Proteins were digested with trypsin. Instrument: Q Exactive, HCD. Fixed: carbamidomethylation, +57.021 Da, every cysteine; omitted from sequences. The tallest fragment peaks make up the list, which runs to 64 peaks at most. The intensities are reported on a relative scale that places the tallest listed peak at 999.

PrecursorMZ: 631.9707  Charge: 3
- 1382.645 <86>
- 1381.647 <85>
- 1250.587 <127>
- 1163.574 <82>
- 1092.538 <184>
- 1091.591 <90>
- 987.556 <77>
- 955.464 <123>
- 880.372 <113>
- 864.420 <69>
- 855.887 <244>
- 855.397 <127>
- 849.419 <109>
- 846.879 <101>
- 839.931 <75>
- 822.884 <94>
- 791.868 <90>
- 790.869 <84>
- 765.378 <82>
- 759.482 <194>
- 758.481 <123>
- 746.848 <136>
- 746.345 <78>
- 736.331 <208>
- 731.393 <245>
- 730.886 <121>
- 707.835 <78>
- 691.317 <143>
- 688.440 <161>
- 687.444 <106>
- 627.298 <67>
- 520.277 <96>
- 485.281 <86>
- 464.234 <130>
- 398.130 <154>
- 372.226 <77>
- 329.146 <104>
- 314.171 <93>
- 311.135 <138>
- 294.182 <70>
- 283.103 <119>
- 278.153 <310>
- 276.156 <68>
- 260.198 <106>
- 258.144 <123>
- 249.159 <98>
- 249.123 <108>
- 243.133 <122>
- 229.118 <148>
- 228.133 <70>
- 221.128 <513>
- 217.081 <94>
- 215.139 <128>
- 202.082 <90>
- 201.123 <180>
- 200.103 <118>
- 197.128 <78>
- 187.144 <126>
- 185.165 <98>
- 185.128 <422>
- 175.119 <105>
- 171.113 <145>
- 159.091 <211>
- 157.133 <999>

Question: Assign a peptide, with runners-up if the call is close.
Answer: ALEAQMSAHTNLYWMK [0.99]

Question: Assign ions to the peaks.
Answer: a2 157.133 | imm W 159.091 | b2 185.128 | y2 278.153 | internal EAQ-H2O 311.135 | b3 314.171 | internal EAQ 329.146 | y3 464.234 | y4 627.298 | y11++ 691.317 | y12-H2O++ 746.345 | y12-NH3++ 746.848 | y13++ 790.869 | y14-NH3++ 846.879 | y14++ 855.397 | y7 955.464 | y8 1092.538 | y9 1163.574 | y10 1250.587 | y11 1381.647 | y11 13C 1382.645

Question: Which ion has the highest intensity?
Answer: m/z 157.133 is due to a2, that is, the first 2 residues (AL), charge 1+, minus CO.

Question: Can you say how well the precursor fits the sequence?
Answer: By calculation the m/z is 631.9711, which means an error of -0.6 ppm.

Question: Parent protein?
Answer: Hydrogenase large subunit (mbhL1, O66895), residues 487 to 502.